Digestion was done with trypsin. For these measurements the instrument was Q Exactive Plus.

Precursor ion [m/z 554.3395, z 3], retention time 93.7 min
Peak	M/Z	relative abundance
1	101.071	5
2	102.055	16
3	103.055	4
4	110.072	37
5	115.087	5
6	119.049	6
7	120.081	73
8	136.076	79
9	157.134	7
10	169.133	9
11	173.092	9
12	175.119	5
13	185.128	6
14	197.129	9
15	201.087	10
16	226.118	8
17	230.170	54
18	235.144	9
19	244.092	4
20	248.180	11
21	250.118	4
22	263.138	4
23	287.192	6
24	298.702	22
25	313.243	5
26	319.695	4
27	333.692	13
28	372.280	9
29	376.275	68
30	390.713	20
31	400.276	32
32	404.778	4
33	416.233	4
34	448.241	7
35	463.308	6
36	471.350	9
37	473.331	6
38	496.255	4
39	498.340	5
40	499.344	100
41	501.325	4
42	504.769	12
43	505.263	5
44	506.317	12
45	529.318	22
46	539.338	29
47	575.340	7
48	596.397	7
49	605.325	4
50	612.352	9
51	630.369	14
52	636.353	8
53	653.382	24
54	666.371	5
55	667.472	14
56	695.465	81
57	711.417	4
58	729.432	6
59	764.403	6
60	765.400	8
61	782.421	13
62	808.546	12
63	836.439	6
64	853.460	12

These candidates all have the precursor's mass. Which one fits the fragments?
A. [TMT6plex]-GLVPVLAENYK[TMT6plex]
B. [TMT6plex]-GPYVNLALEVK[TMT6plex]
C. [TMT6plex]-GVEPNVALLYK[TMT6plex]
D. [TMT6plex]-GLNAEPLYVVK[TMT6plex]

Pick A, [TMT6plex]-GLVPVLAENYK[TMT6plex]. Count of matched b and y ions: 11 for A, 2 for B, 4 for C and 3 for D.

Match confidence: high, 99%
What each peak is:
y1	376.275
y2	539.338
y3	653.382
y4	782.421
y5	853.460
b1	287.192
b2	400.276
b3	499.344
b4	596.397
b5	695.465
b6	808.546
y3-NH3	636.353
y4-NH3	765.400
y5-NH3	836.439
a2	372.280
a3	471.350
a5	667.472
int(LA-CO)	157.134
int(VP-CO)	169.133
int(AE-CO)	173.092
int(LA)	185.128
int(VP)	197.129
int(AE)	201.087
int(EN)	244.092
imm. E	102.055
imm. Y	136.076
intact tag	230.170